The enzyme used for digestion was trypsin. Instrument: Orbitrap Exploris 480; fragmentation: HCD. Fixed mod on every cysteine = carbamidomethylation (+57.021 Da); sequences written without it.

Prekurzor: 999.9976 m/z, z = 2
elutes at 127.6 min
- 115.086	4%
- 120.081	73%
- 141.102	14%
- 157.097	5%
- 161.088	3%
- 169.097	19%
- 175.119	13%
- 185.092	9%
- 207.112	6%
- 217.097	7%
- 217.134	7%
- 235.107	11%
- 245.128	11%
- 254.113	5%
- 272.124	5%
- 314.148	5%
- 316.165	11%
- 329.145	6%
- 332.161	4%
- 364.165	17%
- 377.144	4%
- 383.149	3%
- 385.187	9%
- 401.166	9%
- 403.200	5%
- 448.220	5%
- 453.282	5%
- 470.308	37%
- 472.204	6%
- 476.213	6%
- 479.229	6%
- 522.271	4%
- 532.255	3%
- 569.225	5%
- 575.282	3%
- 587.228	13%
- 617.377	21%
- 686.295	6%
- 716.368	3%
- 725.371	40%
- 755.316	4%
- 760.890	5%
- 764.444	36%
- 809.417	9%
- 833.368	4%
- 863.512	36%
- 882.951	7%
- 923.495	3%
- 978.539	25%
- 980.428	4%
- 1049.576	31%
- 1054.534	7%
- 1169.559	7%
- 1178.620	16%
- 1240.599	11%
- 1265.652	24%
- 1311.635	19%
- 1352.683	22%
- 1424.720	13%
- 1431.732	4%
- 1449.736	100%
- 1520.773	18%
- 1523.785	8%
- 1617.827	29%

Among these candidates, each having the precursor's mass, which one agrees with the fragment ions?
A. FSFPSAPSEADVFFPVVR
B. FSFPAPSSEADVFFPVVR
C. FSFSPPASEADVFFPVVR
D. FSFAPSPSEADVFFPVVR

B. b and y ions matched: 16 for A, 19 for B, 13 for C and 15 for D.

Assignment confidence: 99%
Ions assigned: 120.08 [Imm-F], 141.10 [internal-PA-CO], 157.10 [internal-PS-CO], 169.10 [internal-PA], 175.12 [y1], 185.09 [internal-PS], 207.11 [a2], 217.10 [b2-H2O], 217.13 [internal-FP-CO], 235.11 [b2], 245.13 [internal-FP], 254.11 [internal-PSS-H2O], 272.12 [internal-PSS], 314.15 [internal-SFP-H2O], 316.17 [internal-FPA], 332.16 [internal-SFP], 364.17 [b3-H2O], 401.17 [internal-PSSE], 403.20 [internal-SFPA], 453.28 [y4-NH3], 470.31 [y4], 472.20 [internal-PSSEA], 479.23 [b4], 532.26 [b5-H2O], 587.23 [internal-PSSEAD], 617.38 [y5], 716.37 [y13-H2O^2], 725.37 [y13^2], 760.89 [y14^2], 764.44 [y6], 809.42 [y15^2], 863.51 [y7], 882.95 [y16^2], 978.54 [y8], 1049.58 [y9], 1178.62 [y10], 1265.65 [y11], 1352.68 [y12], 1431.73 [y13-H2O], 1449.74 [y13], 1520.77 [y14], 1617.83 [y15]
Likely co-fragmented peptide: FDGGVVIAADMLGSYGSLAR, charge 2, m/z 1000.00; its peaks: 377.14 [b4], 476.21 [b5], 575.28 [b6], 923.50 [y9], 1054.53 [y10], 1169.56 [y11], 1240.60 [y12], 1311.64 [y13], 1424.72 [y14], 1523.79 [y15]